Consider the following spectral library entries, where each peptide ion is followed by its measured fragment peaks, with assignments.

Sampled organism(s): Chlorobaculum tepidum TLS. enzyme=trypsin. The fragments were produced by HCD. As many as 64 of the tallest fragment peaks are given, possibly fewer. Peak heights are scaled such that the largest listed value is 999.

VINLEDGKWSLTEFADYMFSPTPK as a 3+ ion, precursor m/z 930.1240
[185.165,964] a2
[186.123,96] internal GK
[199.107,83] internal PT
[200.139,303] internal IN-CO
[201.123,64] internal SL
[203.103,70] internal TE-CO
[211.107,68]
[212.103,141]
[213.160,469] b2
[215.139,58] internal LT
[226.155,177] y2-H2O
[228.134,441] internal IN
[231.097,150] internal TE
[243.133,58] internal LE
[244.165,999] y2
[279.098,60] internal DY
[283.140,65]
[327.203,661] b3
[334.140,112] internal FAD
[345.213,76] y3
[350.135,93] internal ADY
[355.198,89]
[357.177,115] internal NLE
[394.173,62]
[410.138,57] internal DYM
[412.292,66] a4
[424.255,319] y4-H2O
[440.287,104] b4
[442.266,442] y4
[472.204,65] internal NLED
[511.286,84] y5-H2O
[529.298,515] y5
[551.255,68]
[590.325,66]
[657.891,71]
[658.355,61] y6-H2O
[664.341,72]
[676.367,452] y6
[687.342,62]
[758.413,129]
[770.386,57]
[779.367,128]
[789.396,62] y7-H2O
[807.407,361] y7
[816.388,82]
[878.437,135]
[899.427,64]
[932.479,94]
[970.470,427] y8
[1045.561,105]
[1046.470,62]
[1055.552,81] b9
[1085.497,536] y9
[1124.583,57] b10-H2O
[1142.582,112] b10
[1156.534,458] y10
[1201.695,80]
[1303.604,277] y11
[1379.603,62]
[1414.629,68] y12-H2O
[1432.643,127] y12
[1533.695,139] y13
[1733.806,99] y15
[1919.889,57] y16
Confidence: 0.99